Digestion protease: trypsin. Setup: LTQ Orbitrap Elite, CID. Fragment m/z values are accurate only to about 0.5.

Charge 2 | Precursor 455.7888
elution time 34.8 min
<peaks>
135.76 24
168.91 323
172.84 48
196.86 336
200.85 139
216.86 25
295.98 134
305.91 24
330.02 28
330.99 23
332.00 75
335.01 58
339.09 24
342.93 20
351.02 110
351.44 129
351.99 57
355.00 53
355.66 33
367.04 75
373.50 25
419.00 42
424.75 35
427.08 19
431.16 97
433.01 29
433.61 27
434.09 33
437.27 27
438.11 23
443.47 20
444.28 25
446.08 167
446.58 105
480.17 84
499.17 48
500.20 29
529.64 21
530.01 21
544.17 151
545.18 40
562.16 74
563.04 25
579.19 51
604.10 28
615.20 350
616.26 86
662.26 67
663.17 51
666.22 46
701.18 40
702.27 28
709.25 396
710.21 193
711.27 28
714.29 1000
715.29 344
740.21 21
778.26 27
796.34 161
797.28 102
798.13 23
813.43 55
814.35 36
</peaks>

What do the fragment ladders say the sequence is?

Given a precursor m/z of 455.7888 and a charge of 2+, the neutral mass equals 909.563 Da.

With water plus a proton (19.018) as the starting point, the y ladder from the C-terminus reads:
y? 332.00: +312.98 = a gap that this step does not resolve
y? 431.16: +99.16 = V
y? 544.17: +113.01 = L/I
y? 615.20: +71.03 = A
y? 714.29: +99.09 = V
y? 813.43: +99.14 = V
Remaining mass between the last y ion and MH+: 97.14 = P

b series from the N-terminal end, starting value H+ (1.007):
b2 196.86: +195.85 = a gap that fits P + V (order open)
b3 295.98: +99.12 = V
b4 367.04: +71.06 = A
b5 480.17: +113.13 = L/I
b6 579.19: +99.02 = V
The whole peptide (MH+ - H2O) lies 313.37 above the last b ion, matching a gap that this step does not resolve

From these steps alone: PVVALV[gap 312.98]. L is written for L/I.

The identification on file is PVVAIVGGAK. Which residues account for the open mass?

312.98 Da is GGAK, whose residues add up to 313.175.
Total: 909.565 Da calculated, 909.563 Da from the precursor.

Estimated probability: 0.99
Annotation: 714.29 y8; 615.20 y7; 715.29 y8 13C; 196.86 b2; 168.91 a2; 796.34 y9-17; 544.17 y6; 295.98 b3; 446.58 p-18^2; 797.28 y9-17 13C; 431.16 y5; 616.26 y7 13C; 480.17 b5; 367.04 b4; 332.00 y4; 813.43 y9; 579.19 b6; 545.18 y6 13C; 814.35 y9 13C; 339.09 a4